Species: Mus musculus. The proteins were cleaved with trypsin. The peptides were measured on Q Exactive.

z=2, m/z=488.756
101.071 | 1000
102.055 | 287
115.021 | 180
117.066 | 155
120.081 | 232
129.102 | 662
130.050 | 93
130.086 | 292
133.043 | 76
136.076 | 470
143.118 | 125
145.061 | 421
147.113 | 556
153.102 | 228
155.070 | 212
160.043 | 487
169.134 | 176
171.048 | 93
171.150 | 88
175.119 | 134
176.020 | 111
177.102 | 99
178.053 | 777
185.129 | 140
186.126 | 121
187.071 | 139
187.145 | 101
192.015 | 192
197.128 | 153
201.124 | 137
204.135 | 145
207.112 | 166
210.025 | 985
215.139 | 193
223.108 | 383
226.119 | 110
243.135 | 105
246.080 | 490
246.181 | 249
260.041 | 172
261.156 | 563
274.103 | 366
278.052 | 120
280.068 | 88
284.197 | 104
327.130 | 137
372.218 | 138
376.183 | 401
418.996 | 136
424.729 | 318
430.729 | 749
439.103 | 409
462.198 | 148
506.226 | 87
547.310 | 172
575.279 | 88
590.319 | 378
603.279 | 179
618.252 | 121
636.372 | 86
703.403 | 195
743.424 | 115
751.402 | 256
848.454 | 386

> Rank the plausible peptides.
(cam)-APDNYIVK
Confidence in the match: 85%

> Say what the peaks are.
147.113 [y1] | 246.181 [y2] | 636.372 [y5] | 751.402 [y6] | 848.454 [y7] | 424.729 [y7(2+)] | 226.119 [b2] | 618.252 [b5] | 129.102 [y1-H2O] | 130.086 [y1-NH3] | 101.071 [a1] | 327.130 [int. PDN] | 506.226 [int. DNYI] | 603.279 [int. PDNYI] | 136.076 [imm. Y]

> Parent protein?
ATP-dependent RNA helicase DDX1 (Ddx1, Q91VR5), residues 261 to 268.

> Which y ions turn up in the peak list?
y1, y2, y5, y6 and y7.